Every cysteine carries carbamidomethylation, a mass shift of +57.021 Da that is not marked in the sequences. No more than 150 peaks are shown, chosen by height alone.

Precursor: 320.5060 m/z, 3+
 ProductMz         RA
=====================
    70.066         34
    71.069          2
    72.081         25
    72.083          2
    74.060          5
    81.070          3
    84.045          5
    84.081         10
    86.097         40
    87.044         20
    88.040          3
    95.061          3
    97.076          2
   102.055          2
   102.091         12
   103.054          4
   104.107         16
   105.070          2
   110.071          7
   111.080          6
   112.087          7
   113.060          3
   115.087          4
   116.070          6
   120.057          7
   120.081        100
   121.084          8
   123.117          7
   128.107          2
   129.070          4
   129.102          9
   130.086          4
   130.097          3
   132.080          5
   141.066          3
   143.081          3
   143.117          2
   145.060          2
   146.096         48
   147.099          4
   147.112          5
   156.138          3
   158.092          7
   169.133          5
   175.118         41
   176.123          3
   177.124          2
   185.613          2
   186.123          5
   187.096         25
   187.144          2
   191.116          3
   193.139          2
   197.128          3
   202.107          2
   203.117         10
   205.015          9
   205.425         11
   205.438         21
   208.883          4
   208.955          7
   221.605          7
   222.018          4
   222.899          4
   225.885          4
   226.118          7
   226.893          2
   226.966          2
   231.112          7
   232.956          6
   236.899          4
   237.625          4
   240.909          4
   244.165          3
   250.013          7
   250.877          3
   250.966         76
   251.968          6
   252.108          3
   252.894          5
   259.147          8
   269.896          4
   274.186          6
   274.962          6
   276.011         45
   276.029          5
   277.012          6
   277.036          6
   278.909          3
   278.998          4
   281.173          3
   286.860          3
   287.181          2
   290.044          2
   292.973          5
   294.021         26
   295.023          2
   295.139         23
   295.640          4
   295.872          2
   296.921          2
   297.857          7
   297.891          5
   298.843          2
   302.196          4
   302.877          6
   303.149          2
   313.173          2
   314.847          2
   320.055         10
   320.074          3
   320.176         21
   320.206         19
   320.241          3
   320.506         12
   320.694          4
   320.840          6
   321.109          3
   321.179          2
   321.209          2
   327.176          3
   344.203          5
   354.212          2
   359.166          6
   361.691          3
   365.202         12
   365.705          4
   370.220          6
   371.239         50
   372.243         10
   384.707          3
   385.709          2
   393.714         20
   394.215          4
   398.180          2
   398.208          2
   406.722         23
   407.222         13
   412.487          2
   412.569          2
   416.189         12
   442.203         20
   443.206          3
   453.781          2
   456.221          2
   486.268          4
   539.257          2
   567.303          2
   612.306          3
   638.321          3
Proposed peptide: [Delta:H(2)C(2)]-FGSRDPVR
Reliability: 0.85
Modifications: an acetaldehyde adduct on the N-terminus; Precursor error: -2.4 ppm; Intensity explained: 39%; Bonds covered: 6 of 7; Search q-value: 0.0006; Neutral mass: 958.496 Da
Marked peaks: [(70.066, "immonium P"), (71.069, "immonium P iso1"), (72.081, "immonium V"), (88.040, "immonium D"), (112.087, "immonium R-NH3"), (120.081, "immonium F"), (121.084, "immonium F iso1"), (146.096, "a1"), (147.099, "a1 iso1"), (158.092, "y1-NH3"), (175.118, "y1"), (176.123, "y1 iso1"), (186.123, "y3++"), (203.117, "a2"), (231.112, "b2"), (237.625, "b4++"), (274.186, "y2"), (295.139, "b5++"), (295.640, "b5++ iso1"), (313.173, "y5-NH3++"), (320.506, "p+++"), (320.840, "p+++ iso1"), (354.212, "y3-NH3"), (359.166, "int SRD"), (365.202, "y6++"), (365.705, "y6++ iso1"), (371.239, "y3"), (372.243, "y3 iso1"), (384.707, "y7-H2O++"), (393.714, "y7++"), (394.215, "y7++ iso1"), (416.189, "int GSRD"), (456.221, "int SRDP"), (486.268, "y4")]

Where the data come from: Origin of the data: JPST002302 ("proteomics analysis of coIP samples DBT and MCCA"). The sample originates from Mus musculus. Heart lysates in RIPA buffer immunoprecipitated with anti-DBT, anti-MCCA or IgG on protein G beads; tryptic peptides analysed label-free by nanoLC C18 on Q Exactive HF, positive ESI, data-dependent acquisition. Conditions of this sample: treatment: anti-MCCA antibody pull-down. Proteolysis: trypsin. The peptide ions were fragmented by HCD.